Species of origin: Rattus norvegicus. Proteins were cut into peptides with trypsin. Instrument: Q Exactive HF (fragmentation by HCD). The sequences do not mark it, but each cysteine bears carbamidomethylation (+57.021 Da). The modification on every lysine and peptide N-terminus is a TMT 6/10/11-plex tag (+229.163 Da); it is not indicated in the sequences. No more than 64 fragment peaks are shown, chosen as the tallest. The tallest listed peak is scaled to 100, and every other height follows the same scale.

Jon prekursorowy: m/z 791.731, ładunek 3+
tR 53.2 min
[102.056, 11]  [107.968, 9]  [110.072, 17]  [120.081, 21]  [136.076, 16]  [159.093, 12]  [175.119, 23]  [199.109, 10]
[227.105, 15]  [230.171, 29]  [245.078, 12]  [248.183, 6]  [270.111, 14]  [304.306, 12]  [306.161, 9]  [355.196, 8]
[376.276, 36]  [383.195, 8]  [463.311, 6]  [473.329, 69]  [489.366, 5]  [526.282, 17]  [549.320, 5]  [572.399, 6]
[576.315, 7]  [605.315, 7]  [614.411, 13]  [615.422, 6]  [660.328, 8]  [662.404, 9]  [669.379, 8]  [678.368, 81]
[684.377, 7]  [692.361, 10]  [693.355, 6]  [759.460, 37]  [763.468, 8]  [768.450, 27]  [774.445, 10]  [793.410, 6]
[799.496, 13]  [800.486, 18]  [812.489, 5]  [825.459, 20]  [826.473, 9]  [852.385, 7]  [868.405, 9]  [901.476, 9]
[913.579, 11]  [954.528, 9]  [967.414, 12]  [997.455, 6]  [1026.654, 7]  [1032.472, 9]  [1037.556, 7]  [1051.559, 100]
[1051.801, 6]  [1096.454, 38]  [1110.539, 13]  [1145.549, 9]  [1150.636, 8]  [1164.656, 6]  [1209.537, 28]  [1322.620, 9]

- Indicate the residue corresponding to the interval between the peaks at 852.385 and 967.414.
  The two peaks differ by 115.029; this matches aspartate (D), residue mass 115.027.

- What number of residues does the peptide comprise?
  17 residues in total.

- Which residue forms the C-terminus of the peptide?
  R, that is, arginine.

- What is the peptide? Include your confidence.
    IM(ox)DSCDELIPEYLNFIR (99%)

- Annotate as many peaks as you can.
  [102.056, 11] [Imm-E]  [107.968, 9] [?]  [110.072, 17] [?]  [120.081, 21] [Imm-F]  [136.076, 16] [Imm-Y]  [159.093, 12] [?]  [175.119, 23] [y_1]  [199.109, 10] [?]
[227.105, 15] [?]  [230.171, 29] [intact tag]  [245.078, 12] [?]  [248.183, 6] [?]  [270.111, 14] [?]  [304.306, 12] [?]  [306.161, 9] [?]  [355.196, 8] [?]
[376.276, 36] [?]  [383.195, 8] [?]  [463.311, 6] [?]  [473.329, 69] [?]  [489.366, 5] [?]  [526.282, 17] [y_8 2+]  [549.320, 5] [y_4]  [572.399, 6] [?]
[576.315, 7] [?]  [605.315, 7] [b_3]  [614.411, 13] [?]  [615.422, 6] [?]  [660.328, 8] [?]  [662.404, 9] [y_5]  [669.379, 8] [?]  [678.368, 81] [?]
[684.377, 7] [?]  [692.361, 10] [b_4]  [693.355, 6] [?]  [759.460, 37] [?]  [763.468, 8] [?]  [768.450, 27] [?]  [774.445, 10] [?]  [793.410, 6] [?]
[799.496, 13] [?]  [800.486, 18] [?]  [812.489, 5] [?]  [825.459, 20] [y_6]  [826.473, 9] [?]  [852.385, 7] [b_5]  [868.405, 9] [?]  [901.476, 9] [?]
[913.579, 11] [?]  [954.528, 9] [?]  [967.414, 12] [b_6]  [997.455, 6] [?]  [1026.654, 7] [?]  [1032.472, 9] [?]  [1037.556, 7] [?]  [1051.559, 100] [y_8]
[1051.801, 6] [?]  [1096.454, 38] [b_7]  [1110.539, 13] [?]  [1145.549, 9] [?]  [1150.636, 8] [?]  [1164.656, 6] [y_9]  [1209.537, 28] [b_8]  [1322.620, 9] [b_9]

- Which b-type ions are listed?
  b3, b4, b5, b6, b7, b8 and b9.

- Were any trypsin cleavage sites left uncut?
  It has none.

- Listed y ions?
  y1, y4, y5, y6, y8 and y9.

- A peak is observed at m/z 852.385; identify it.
  mz=852.385; ion=b_5; description=the first 5 residues (IMDSC), charge 1+